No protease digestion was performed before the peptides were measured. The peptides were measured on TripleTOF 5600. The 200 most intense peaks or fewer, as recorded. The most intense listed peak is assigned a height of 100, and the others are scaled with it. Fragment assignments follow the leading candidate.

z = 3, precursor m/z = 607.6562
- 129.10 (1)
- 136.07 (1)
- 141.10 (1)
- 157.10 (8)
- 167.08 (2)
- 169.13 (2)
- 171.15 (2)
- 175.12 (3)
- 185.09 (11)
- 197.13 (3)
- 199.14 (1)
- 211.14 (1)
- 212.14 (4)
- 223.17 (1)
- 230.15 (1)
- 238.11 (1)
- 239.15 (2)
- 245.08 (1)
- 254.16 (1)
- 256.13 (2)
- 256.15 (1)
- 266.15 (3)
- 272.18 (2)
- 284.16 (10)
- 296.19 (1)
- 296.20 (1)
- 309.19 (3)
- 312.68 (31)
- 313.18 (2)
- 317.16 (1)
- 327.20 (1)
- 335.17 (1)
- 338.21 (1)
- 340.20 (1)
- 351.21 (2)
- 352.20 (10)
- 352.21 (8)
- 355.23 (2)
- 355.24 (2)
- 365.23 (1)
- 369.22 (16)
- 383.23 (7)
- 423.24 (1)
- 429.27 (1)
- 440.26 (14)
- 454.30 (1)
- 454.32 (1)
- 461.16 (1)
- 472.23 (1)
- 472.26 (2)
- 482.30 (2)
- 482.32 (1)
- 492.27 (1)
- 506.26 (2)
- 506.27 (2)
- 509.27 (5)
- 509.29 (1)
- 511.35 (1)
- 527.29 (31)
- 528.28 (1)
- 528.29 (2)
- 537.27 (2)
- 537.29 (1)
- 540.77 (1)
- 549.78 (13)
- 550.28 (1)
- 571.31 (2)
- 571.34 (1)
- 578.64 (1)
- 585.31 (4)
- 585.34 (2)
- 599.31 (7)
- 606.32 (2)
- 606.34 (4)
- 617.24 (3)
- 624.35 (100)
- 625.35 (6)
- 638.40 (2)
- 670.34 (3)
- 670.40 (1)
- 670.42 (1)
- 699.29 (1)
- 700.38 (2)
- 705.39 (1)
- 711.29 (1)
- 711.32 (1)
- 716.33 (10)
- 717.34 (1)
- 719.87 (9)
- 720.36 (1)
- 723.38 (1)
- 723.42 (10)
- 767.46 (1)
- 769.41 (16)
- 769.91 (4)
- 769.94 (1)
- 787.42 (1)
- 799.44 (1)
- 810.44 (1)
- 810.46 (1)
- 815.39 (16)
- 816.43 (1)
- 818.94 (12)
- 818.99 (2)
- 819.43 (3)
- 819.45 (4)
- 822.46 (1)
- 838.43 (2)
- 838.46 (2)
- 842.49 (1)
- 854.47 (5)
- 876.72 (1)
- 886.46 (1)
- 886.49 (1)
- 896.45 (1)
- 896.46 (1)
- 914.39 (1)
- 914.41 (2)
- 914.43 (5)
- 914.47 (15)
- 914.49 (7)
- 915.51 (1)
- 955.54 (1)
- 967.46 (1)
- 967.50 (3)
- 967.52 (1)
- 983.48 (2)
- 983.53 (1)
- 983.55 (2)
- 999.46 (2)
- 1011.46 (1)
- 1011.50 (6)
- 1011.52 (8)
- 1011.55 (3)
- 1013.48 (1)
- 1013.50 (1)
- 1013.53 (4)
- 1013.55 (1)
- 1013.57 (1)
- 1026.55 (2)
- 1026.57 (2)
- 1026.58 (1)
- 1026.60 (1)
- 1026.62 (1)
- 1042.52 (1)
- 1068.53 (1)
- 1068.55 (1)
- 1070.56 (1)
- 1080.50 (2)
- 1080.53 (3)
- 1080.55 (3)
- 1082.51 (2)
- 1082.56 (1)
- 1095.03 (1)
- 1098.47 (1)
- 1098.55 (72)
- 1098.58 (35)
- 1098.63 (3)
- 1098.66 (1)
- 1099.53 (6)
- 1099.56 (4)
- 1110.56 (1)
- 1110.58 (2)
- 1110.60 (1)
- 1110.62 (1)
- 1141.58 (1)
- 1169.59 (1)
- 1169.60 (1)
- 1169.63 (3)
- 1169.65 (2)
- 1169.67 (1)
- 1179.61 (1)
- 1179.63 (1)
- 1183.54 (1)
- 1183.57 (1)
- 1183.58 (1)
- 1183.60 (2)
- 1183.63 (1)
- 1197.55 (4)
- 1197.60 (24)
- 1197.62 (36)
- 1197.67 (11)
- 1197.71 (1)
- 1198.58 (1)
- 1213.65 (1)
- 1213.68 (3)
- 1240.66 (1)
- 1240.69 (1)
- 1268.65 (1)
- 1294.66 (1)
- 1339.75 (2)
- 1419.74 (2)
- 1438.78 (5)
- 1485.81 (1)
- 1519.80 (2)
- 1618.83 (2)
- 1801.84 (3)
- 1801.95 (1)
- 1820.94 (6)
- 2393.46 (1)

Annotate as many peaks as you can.
y1 +R = 175.12, y2 +P = 272.18, y3 +P = 369.22, y4 +A = 440.26, y5 +S = 527.29, y6 +P = 624.35, y6++ = 312.68, y7 +V = 723.42, y8 +D = 838.43, y9 +E = 967.50, y10 +D = 1082.51, y11 +T = 1183.57, y12++ +R = 670.34, y13++ +V = 719.87, y14++ +V = 769.41, y15++ +V = 818.94, y16+++ +P = 578.64, b2 +SP = 185.09, b3 +V = 284.16, b4 +V = 383.23, b5 +V = 482.30, b6 +R = 638.40, b8 +TD = 854.47, b9 +E = 983.53, b9++ = 492.27, b10 +D = 1098.55, b10++ = 549.78, b11 +V = 1197.62, b11++ = 599.31, b12 +P = 1294.66, y2-H2O = 254.16, y3-H2O = 351.21, y3-NH3 = 352.20, y4-NH3 = 423.24, y5-H2O = 509.27, y7-H2O = 705.39, y14-H2O = 1519.80, y15-H2O = 1618.83, y15-NH3++ = 810.44, b2-H2O = 167.08, b3-H2O = 266.15, b4-H2O = 365.23, b10-H2O = 1080.53, b10-H2O++ = 540.77, b11-H2O = 1179.63, b16-NH3++ = 815.39, a2 = 157.10, a4 = 355.24, a5 = 454.30, a10 = 1070.56, a11 = 1169.63, precursor = 1820.94, PV-CO internal = 169.13, VV-CO internal = 171.15, PV internal = 197.13, VV internal = 199.14, DE internal = 245.08, PSA internal = 256.13, PVV internal = 296.19, VVVR internal = 454.32, TDED internal = 461.16, VRTD internal = 472.26, y6++ iso1 = 313.18, y5 iso1 = 528.29, b10++ iso1 = 550.28, y6 iso1 = 625.35, y14++ iso1 = 769.91, y15++ iso1 = 819.43, y15++ iso1 = 819.45

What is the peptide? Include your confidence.
- SPVVVRTDEDVPSAPPR, probability 0.99